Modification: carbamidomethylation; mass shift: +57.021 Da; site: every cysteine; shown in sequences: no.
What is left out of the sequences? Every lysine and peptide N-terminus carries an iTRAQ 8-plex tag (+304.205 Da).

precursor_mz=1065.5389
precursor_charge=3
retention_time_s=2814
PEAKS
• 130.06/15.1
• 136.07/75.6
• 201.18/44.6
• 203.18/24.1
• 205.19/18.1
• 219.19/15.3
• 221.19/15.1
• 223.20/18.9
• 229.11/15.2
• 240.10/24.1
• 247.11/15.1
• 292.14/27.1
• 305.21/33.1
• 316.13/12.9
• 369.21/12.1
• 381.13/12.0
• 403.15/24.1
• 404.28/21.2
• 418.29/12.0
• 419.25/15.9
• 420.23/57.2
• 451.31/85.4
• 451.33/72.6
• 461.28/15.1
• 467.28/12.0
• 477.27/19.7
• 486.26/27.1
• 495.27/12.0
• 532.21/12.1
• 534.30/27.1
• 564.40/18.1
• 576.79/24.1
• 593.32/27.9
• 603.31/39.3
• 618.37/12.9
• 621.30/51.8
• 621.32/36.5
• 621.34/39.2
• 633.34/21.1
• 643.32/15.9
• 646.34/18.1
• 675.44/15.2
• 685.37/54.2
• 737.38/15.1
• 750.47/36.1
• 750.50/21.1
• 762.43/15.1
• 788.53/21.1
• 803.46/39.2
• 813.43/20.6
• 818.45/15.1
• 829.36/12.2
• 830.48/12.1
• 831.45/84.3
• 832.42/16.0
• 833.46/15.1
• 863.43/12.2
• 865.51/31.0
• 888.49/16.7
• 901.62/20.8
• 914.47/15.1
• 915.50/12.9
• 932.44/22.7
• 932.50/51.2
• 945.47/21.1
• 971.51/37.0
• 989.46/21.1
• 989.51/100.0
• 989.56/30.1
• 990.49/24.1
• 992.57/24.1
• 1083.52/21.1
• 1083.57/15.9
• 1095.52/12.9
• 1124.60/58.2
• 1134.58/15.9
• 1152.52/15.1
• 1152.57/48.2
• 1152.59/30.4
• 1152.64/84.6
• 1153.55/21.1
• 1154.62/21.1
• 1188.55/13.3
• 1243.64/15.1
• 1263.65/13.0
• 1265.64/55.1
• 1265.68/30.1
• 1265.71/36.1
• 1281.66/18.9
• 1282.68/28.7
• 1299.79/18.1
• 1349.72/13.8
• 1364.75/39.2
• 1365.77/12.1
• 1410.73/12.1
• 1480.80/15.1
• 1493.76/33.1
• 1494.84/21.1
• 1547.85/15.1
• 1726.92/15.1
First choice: DGGSPITGYLVEYQEEGTEDWIK, probability 99%
PTMs: only the fixed ones
Chemical formula: C129[13C]14H216N32[15N]2O48
Calculated monoisotopic mass: 3193.5917 Da
Precursor error: +1.0 ppm
Matched intensity: 33%
Bonds covered: 12 of 22
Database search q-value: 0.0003
Measured neutral mass: 3193.595 Da
Peak identities: {"imm(Y)": 136.07, "internal GTED": 403.15, "internal TEDW": 532.21, "y(2)": 564.40, "a(4)": 593.32, "b(4)-H2O": 603.31, "b(4)": 621.32, "a(6)": 803.46, "b(6)-H2O": 813.43, "b(6)": 831.45, "y(4)": 865.51, "b(7)-H2O": 914.47, "b(7)": 932.50, "b(8)-H2O": 971.51, "b(8)": 989.51, "b(9)-H2O": 1134.58, "b(9)": 1152.59, "y(7)": 1152.64, "y(8)-H2O": 1263.65, "b(10)": 1265.68, "y(8)": 1281.66, "b(11)": 1364.75, "b(12)": 1493.76}

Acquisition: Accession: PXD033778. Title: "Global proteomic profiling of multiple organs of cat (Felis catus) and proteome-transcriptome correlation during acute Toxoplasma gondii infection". Biological source: Felis catus. Recorded for this sample: time: 7 days post-infection. The enzyme used for digestion was trypsin. The experiment used TripleTOF 5600 as its mass spectrometer.